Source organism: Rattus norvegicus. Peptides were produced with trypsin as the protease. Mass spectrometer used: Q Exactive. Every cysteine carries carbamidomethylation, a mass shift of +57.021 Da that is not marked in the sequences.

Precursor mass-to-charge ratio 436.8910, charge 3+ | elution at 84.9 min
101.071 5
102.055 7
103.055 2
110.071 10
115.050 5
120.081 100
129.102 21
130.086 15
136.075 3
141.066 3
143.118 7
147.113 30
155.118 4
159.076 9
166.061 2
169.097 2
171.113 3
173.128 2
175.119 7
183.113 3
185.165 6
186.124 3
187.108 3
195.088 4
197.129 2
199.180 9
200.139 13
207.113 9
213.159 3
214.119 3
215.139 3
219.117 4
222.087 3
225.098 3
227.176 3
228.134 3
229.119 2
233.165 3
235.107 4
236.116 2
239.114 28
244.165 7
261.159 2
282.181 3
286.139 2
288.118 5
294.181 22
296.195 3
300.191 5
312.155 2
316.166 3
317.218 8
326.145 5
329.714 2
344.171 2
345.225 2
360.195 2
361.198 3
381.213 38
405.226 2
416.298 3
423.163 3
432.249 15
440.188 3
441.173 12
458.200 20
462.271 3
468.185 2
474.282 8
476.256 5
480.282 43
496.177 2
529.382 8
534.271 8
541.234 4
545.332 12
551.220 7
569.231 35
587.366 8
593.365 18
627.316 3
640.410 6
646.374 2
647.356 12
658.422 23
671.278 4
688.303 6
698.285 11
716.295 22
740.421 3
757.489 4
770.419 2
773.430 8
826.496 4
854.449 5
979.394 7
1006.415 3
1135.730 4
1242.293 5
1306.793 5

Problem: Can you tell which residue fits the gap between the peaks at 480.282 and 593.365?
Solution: gap=113.083; residue=leucine or isoleucine (L/I); residue mass=113.084

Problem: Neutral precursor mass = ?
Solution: 1307.651 Da, where the mass equals 3 times (m/z − 1.00728).

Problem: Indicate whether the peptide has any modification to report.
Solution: None to report.

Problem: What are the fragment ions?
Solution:
ion	m/z
y1	147.113
y2	294.181
y3	381.213
y4	480.282
y5	593.365
b2	239.114
b3	326.145
b4	441.173
b5	569.231
b6	716.295
y1-18	129.102
y1-17	130.086
y4-18	462.271
b4-18	423.163
b5-18	551.220
b6-18	698.285
a5	541.234
a6	688.303
int(VS-18)	169.097
int(LV-28)	185.165
int(VS)	187.108
int(SF-28)	207.113
int(LV)	213.159
int(HS)	225.098
int(FL-28)	233.165
int(SF)	235.107
int(FL)	261.159
int(LVS-18)	282.181
int(LVS)	300.191
int(HSDQ)	468.185
imm(Q)	101.071
imm(H)	110.071
imm(F)	120.081

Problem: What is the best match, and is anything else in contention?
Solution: THSDQFLVSFK (very strong)

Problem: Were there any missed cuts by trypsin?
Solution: Missed cleavages: none.

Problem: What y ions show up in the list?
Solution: y1, y2, y3, y4 and y5.